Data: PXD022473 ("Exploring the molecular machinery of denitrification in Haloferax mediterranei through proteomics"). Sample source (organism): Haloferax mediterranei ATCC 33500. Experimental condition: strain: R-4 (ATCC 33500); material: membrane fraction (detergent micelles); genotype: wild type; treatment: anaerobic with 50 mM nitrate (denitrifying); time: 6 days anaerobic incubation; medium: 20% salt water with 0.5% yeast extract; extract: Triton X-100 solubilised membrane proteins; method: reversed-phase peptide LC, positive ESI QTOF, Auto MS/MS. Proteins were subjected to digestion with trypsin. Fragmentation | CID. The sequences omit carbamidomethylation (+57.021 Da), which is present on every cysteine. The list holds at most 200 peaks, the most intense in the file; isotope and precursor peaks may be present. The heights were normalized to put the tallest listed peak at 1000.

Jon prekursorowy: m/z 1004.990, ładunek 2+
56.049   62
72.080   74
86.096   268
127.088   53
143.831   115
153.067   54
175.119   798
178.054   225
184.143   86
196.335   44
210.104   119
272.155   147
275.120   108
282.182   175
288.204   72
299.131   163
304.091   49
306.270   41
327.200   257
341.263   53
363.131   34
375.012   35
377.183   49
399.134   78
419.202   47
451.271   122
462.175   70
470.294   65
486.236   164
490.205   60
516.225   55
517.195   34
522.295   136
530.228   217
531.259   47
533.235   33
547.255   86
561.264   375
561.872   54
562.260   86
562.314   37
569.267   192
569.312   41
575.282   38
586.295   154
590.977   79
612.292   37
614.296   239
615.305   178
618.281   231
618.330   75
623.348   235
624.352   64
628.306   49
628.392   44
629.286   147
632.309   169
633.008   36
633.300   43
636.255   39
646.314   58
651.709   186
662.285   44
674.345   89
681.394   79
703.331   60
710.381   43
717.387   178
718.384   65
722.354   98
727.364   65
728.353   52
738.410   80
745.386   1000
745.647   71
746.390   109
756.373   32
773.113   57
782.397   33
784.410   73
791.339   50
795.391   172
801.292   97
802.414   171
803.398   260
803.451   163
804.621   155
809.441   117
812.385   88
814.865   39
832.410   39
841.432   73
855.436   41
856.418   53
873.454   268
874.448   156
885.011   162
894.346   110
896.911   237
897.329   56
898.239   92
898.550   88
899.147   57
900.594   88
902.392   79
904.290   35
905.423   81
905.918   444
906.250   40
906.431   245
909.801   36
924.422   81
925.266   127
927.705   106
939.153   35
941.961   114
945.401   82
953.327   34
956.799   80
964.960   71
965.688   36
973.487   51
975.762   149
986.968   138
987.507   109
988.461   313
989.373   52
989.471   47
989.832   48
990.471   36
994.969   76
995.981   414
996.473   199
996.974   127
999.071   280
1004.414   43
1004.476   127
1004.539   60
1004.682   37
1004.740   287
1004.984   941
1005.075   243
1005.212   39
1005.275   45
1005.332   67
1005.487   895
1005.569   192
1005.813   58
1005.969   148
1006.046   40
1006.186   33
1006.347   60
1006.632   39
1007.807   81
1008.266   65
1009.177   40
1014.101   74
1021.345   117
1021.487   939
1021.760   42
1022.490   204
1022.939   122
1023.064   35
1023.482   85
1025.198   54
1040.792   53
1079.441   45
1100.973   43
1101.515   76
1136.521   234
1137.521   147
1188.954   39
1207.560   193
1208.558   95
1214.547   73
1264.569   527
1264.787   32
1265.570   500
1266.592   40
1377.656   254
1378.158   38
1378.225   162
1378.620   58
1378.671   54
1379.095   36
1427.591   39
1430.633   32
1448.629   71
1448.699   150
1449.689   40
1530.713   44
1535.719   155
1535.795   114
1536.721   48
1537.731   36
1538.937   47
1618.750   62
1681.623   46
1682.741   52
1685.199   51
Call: VVQM(+15.99)SALGADPEGDTAYIR [99%]
Modified residues: oxidation on M4
Calculated monoisotopic mass: 2007.9572 Da
Share of listed intensity explained: 46%
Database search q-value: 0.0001
Taxon: Haloferax mediterranei
Observed mass: 2007.965 Da
Peak labels: [(72.08, "imm(V)"), (86.10, "imm(L/I)"), (175.12, "y1"), (288.20, "y2"), (327.20, "b3"), (363.13, "internal QM(+15.99)S"), (451.27, "y3"), (522.30, "y4"), (561.26, "b5"), (614.30, "b6-H2O"), (623.35, "y5"), (624.35, "y5 isotope"), (632.31, "b6"), (681.39, "b7-CH4SO"), (717.39, "a7"), (727.36, "b7-H2O"), (728.35, "b7-NH3"), (738.41, "b8-CH4SO"), (745.39, "b7"), (746.39, "b7 isotope"), (784.41, "b8-H2O"), (795.39, "y7"), (802.41, "b8"), (855.44, "b9-H2O"), (856.42, "b9-NH3"), (873.45, "b9"), (896.91, "y17-H2O++"), (905.92, "y17++"), (906.43, "y8-H2O"), (924.42, "y8"), (988.46, "b10"), (989.47, "b10 isotope"), (990.47, "b10 2nd isotope"), (995.98, "parent-H2O++"), (1004.98, "parent++"), (1021.49, "y9"), (1022.49, "y9 isotope"), (1136.52, "y10"), (1137.52, "y10 isotope"), (1207.56, "y11"), (1208.56, "y11 isotope"), (1214.55, "b12"), (1264.57, "y12"), (1265.57, "y12 isotope"), (1377.66, "y13"), (1448.70, "y14"), (1535.72, "y15"), (1536.72, "y15 isotope"), (1537.73, "y15 2nd isotope"), (1682.74, "y16")]